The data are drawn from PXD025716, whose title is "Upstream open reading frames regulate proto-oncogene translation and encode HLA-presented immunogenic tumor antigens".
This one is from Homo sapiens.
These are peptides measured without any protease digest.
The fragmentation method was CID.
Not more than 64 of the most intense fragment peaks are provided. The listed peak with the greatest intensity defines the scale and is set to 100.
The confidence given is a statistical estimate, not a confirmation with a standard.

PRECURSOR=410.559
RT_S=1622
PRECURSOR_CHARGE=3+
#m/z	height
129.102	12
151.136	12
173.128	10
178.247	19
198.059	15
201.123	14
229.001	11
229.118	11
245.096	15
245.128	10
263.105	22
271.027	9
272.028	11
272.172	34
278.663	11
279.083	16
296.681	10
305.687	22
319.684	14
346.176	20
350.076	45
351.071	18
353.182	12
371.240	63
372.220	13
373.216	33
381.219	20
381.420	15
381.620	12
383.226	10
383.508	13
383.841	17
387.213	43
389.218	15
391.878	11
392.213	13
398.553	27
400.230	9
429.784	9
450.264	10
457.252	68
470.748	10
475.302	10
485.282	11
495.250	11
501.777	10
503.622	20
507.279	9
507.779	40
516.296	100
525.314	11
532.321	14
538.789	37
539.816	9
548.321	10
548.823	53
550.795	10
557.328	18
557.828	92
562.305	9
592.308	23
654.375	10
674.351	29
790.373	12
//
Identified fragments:
| m/z | ion |
|---|---|
| 272.172 | y2 |
| 278.663 | y5^2+ |
| 387.213 | b7^2+ |
| 400.230 | y3 |
| 457.252 | y4 |
| 470.748 | b9-H2O^2+ |
| 674.351 | b6 |
Candidates, best first:
- KLYGPDVGQPR, good
Mods: none; Molecular formula: C55H88N16O16; Calculated monoisotopic mass: 1228.6564 Da; Bonds covered: 4 of 10; Precursor neutral mass: 1228.655 Da; Order not shown by the fragments: K1-D6, P10-R11